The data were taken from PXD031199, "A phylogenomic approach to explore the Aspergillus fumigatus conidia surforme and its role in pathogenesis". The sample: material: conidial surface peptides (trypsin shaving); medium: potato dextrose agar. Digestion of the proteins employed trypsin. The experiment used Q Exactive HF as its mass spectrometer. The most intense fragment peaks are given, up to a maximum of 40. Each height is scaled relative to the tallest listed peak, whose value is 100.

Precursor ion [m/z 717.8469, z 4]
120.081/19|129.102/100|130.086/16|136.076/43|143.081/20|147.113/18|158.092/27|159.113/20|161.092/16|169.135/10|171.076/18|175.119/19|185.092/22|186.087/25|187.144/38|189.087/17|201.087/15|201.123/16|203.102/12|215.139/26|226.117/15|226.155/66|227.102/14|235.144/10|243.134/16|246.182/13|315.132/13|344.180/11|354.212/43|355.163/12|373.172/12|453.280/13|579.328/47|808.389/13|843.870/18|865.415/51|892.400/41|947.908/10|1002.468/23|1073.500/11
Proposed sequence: STTTIEVPKQPPEEEEAHGGGDYGLAR (confidence 90%)
Mods: none | Chemical formula: C122H190N34O46 | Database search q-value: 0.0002 | Stretches of unproven order: S1-T2, T3-Q10, P12-E16, G20-D22, Y23-A26
Assigned peaks: y(9) at 865.415, y(5) at 579.328, Y immonium at 136.076, internal PKQ at 354.212, y(17)(2+) at 892.400, y(1)-NH3 at 158.092, y(10) at 1002.468, y(1) at 175.119, b(2)-H2O at 171.076, y(16)(2+) at 843.870, b(2) at 189.087, a(2) at 161.092, internal VPKQ at 453.280, y(8) at 808.389, b(4)-H2O at 373.172, y(11) at 1073.500, internal TIE at 344.180, y(18)-NH3(2+) at 947.908